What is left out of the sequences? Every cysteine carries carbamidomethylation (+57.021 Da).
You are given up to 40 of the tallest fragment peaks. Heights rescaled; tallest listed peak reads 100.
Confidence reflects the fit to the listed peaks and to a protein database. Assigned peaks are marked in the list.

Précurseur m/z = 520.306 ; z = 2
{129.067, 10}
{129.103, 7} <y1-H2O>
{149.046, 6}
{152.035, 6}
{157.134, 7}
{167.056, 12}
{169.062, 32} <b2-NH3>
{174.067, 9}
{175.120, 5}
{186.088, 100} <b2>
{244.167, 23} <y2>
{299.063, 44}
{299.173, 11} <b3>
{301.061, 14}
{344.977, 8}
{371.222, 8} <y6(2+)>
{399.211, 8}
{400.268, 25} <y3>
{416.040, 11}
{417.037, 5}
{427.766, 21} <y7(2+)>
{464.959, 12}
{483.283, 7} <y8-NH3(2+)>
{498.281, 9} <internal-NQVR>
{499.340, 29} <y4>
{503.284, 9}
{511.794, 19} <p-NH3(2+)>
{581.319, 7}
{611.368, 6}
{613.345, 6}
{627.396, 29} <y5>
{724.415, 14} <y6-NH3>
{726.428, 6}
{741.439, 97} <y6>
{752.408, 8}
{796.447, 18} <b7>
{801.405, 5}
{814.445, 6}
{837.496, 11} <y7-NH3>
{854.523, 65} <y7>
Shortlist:
- GQINQVRPK (very high, 99%)
Modified residues: none; Formula: C44H78N16O13; Calculated mass: 1038.5934 Da; Explained intensity: 71%; Protein: Protein Mdm4 (MDM4, O15151); Neutral mass: 1038.597 Da

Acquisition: Sample species: Homo sapiens. Fragmentation by HCD.